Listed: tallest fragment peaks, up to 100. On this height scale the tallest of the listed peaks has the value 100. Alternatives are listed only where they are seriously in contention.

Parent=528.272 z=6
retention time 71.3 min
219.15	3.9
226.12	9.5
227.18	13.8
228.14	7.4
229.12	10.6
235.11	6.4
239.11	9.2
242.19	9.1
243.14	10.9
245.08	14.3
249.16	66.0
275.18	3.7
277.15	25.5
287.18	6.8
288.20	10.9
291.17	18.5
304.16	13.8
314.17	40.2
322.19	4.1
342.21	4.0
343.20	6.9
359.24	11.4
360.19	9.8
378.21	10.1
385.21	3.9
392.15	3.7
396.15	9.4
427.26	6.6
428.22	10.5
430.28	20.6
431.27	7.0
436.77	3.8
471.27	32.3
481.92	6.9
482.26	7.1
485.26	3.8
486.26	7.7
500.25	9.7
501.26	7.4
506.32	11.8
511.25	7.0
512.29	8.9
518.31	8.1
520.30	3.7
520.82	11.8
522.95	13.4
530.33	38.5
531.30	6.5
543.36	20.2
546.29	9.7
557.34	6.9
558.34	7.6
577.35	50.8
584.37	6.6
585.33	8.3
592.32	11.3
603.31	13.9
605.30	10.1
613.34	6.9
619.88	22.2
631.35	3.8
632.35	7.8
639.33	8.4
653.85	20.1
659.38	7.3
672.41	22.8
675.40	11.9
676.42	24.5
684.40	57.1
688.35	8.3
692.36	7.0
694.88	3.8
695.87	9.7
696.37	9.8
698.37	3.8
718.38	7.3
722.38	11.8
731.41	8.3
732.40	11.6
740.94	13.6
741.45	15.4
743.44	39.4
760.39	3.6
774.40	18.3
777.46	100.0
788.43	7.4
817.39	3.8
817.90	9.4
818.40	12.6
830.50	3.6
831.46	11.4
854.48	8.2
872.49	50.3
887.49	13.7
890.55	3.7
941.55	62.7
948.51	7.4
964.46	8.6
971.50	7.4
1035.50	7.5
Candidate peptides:
#1 IKVDEFVTHNLSFDEINKAFELM[Oxidation]HSGK (90%)
PTMs: oxidation on M23; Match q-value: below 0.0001; Source protein: Alcohol dehydrogenase class-3 (ADH5, P11766); Measured neutral mass: 3163.588 Da; Residues whose order the peaks leave open: I1-K2, V3-E5, T8-N10, L11-S12, N17-K18, L22-M23, S25-K27
Ions assigned: 291.17 y3 +SGK | 428.22 y4 +H | 688.35 y6 +LM[Oxidation] | 817.39 y7 +E | 964.46 y8 +F | 1035.50 y9 +A | 639.33 y11^2 +NK | 695.87 y12^2 +I | 760.39 y13^2 +E | 817.90 y14^2 +D | 242.19 b2 +IK | 585.33 b5 +VDE | 732.40 b6 +F | 831.46 b7 +V | 592.32 b10^2 +THN | 692.36 b12^2 +LS | 971.50 y9-CH4SO | 696.37 y12^2 13C | 818.40 y14^2 13C
Looks chimeric with: YLTVAAIFR/2 at m/z 527.31, with 277.15 b2 | 322.19 y2 | 378.21 b3 | 577.35 y5 | 676.42 y6 | 777.46 y7 | 890.55 y8

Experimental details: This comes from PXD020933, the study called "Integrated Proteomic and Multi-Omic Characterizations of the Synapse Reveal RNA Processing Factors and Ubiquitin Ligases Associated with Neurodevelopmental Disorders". The study covers Homo sapiens and Mus musculus. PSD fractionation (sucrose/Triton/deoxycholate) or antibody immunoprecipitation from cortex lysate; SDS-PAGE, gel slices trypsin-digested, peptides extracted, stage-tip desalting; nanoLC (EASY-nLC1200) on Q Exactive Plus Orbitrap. Experimental condition: strain: hiPSC-derived induced neurons; material: induced neurons; time: 3 weeks; extract: postsynaptic density fraction. Protease used: trypsin. Note that fragmentation was by HCD.